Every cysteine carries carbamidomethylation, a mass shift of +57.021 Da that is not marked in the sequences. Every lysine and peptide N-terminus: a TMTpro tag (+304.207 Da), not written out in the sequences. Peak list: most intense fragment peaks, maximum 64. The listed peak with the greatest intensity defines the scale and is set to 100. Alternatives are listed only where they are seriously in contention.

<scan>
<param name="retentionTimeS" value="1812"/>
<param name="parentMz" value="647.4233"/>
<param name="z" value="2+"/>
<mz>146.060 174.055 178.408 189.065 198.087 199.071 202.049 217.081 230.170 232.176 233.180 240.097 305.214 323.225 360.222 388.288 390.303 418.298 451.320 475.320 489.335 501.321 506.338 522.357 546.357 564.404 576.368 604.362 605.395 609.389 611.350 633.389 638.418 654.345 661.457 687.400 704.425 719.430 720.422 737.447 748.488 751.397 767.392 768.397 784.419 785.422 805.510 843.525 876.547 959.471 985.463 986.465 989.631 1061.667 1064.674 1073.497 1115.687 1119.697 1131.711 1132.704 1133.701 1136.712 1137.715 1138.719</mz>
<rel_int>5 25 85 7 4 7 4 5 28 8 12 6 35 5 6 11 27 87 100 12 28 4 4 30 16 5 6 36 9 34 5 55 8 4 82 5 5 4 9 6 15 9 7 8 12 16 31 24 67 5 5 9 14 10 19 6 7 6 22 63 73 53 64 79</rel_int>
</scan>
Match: IAGSPLK
Estimated confidence: 99%
Modified residues: only the fixed ones
Formula: C47[13C]14H106N10[15N]4O15
Backbone bonds with an ion: 6 of 6
Organism: Homo sapiens
Measured neutral mass: 1292.832 Da
Ions assigned: y1 (451.320), y2 (564.404), y3 (661.457), y4 (748.488), y5 (805.510), y6 (876.547), b1 (418.298), b2 (489.335), b3 (546.357), b4 (633.389), b6 (843.525), a1 (390.303), a4 (605.395), prec-H2O(2+) (638.418), whole tag (305.214)

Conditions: Sampled organism(s): Homo sapiens. The protease used was trypsin. The measurements used Orbitrap Fusion Lumos as the mass spectrometer and HCD for fragmentation.